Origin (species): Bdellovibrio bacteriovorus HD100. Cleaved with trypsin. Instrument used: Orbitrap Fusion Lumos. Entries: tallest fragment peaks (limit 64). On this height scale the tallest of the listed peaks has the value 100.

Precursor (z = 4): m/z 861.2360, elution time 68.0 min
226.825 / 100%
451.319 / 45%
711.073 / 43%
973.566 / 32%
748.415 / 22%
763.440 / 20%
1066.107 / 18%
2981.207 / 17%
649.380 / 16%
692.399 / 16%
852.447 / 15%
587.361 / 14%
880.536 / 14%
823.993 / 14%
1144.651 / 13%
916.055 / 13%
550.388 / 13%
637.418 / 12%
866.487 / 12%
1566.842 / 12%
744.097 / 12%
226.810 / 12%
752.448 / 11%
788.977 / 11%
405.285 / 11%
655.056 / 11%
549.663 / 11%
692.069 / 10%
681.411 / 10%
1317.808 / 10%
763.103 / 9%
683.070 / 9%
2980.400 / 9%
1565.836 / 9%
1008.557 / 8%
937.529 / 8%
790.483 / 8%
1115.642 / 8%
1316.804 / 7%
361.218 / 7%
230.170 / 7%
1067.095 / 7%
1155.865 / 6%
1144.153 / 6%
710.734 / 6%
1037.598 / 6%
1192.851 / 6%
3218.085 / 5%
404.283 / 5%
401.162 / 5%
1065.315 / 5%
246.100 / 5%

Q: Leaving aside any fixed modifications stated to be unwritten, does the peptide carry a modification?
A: Affirmative: a TMTpro tag on the N-terminus, a TMTpro tag on K3 and a TMTpro tag on K25.

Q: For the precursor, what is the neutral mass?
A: Subtract 1.00728 from the m/z and multiply the result by 4: 3440.915 Da.

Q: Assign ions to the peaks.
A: 451.319 is y1; 711.073 is b15(3+); 973.566 is b13(2+); 763.440 is b17(3+) iso1; 1066.107 is b15(2+); 649.380 is b13(3+); 692.399 is b14(3+) iso1; 587.361 is b11(3+); 880.536 is b11(2+); 823.993 is b10(2+); 1144.651 is b17(2+) iso1; 916.055 is b12(2+); 550.388 is y2; 637.418 is y3; 866.487 is y5; 744.097 is b16(3+); 752.448 is y4; 549.663 is b10(3+); 692.069 is b14(3+); 681.411 is b7(2+); 763.103 is b17(3+); 1008.557 is y7; 937.529 is y6; 1115.642 is b16(2+); 1144.153 is b17(2+); 1037.598 is b14(2+)

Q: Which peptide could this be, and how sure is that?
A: [+304.2071]-NRK[+304.2071]PAADTLAIADQGVGFAANDSVK[+304.2071]
Assignment confidence: 99%
Close rivals: none found

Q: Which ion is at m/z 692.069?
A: The identity of the m/z 692.069 peak is b14(3+): the first 14 residues (NRKPAADTLAIADQ), charge 3+.

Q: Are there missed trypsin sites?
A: 1, on the C-terminal side of R2.